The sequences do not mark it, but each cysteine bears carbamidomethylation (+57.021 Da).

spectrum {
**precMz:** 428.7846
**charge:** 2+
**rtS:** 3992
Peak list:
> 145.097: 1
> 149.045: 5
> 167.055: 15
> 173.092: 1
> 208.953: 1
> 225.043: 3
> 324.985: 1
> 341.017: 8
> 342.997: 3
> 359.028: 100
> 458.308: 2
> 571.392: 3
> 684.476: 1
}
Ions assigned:
145.097,a2
173.092,b2
458.308,y4
571.392,y5
684.476,y6
Assignment: TAIIAVLR 90%
Chemical formula: C39H73N11O10; Precursor mass error: +0.5 ppm; Backbone bonds with an ion: 3 of 7; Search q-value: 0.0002; Protein: Phosphoacetylglucosamine mutase (A0A0F7SHR8); Location: 46-53; Measured neutral mass: 855.555 Da

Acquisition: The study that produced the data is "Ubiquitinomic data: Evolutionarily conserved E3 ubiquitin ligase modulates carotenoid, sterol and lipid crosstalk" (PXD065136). The sample was prepared from Phaffia rhodozyma. Sample details: strain: CBS 6938; material: cells; time: 12 h culture; extract: K-ε-GG ubiquitin remnant peptide enrichment. Peptides were produced with trypsin as the protease. Setup: Q Exactive HF-X, HCD.